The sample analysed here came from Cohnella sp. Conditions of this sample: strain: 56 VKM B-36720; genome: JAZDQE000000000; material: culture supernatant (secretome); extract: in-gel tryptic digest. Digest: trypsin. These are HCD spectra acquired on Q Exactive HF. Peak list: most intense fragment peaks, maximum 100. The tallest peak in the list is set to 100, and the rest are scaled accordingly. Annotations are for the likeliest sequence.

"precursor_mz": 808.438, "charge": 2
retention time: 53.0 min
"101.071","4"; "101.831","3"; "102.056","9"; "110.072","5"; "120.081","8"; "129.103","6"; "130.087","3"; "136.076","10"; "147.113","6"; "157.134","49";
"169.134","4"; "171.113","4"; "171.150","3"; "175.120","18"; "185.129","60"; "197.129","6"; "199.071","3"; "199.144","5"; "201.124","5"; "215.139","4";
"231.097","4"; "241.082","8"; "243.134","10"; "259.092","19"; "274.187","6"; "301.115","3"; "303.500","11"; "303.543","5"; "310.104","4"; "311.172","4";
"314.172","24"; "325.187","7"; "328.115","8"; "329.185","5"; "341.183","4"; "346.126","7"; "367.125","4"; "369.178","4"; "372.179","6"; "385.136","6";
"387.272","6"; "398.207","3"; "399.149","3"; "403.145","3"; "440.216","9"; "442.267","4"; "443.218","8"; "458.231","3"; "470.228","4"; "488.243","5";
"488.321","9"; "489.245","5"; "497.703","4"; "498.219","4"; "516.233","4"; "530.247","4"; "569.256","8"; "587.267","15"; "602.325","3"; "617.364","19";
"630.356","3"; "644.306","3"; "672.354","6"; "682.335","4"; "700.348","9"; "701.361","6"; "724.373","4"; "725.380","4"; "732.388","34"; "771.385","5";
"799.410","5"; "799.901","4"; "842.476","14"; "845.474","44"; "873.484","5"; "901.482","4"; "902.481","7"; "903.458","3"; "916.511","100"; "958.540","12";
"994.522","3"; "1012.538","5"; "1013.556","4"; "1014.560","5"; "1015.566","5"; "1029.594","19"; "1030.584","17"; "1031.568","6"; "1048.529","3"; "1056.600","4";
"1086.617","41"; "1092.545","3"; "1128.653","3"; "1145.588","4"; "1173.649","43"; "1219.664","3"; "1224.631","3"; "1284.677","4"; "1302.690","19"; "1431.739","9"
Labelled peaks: imm E at 102.056 | a2 at 157.134 | internal-GI at 171.113 | y1 at 175.120 | b2 at 185.129 | internal-SL at 201.124 | internal-LE-CO at 215.139 | internal-E[Methyl]S at 231.097 | internal-EE-H2O at 241.082 | internal-LE at 243.134 | internal-EE at 259.092 | y2 at 274.187 | b3 at 314.172 | internal-EES-H2O at 328.115 | internal-SGIA at 329.185 | internal-EES at 346.126 | internal-LEE at 372.179 | y3 at 387.272 | internal-EESG at 403.145 | b4 at 443.218 | b5 at 530.247 | b6-H2O at 569.256 | b6 at 587.267 | y5 at 617.364 | a7 at 672.354 | b7-H2O at 682.335 | b7 at 700.348 | y6 at 732.388 | b8 at 771.385 | y7 at 845.474 | y8 at 916.511 | y9 at 1029.594 | y10 at 1086.617 | y11 at 1173.649 | y12-H2O at 1284.677 | y12 at 1302.690 | y13 at 1431.739
Shortlist: {"ALEESGIALDE[Methyl]SLVR": "50%"}
Neutral mass: 1614.861 Da